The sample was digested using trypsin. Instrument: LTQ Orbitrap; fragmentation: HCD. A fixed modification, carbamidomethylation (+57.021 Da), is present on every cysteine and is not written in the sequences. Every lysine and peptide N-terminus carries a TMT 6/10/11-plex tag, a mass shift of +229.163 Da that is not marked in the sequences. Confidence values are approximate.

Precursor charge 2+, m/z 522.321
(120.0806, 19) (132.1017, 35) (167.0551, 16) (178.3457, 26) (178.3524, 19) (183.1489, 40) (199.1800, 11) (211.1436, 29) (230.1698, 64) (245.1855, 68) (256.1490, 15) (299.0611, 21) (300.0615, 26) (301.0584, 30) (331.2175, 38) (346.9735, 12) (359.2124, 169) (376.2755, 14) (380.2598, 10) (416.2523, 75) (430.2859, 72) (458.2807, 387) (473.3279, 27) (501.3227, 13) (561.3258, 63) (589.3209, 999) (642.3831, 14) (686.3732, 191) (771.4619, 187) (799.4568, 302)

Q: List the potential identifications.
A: EVMPLLL
Est. probability: 99%
Also possible: n/a

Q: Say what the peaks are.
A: b3 = 589.32 | b2 = 458.28 | b5 = 799.46 | b4 = 686.37 | a5 = 771.46 | b1 = 359.21 | a2 = 430.29 | y2 = 245.19 | whole tag = 230.17 | a3 = 561.33 | int. PL-CO = 183.15 | a1 = 331.22 | y1 = 132.10 | int. PL = 211.14

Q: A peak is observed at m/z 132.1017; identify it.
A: The ion y1 gives the peak at m/z 132.1017; it corresponds to the last residue (L), charge 1+.

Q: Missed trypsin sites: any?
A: Count: 0.

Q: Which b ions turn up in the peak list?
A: b1, b2, b3, b4 and b5.

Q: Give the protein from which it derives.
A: Importin-4 (IPO4, Q8TEX9, Homo sapiens), residues 435 to 441 (shared; other genes: 1).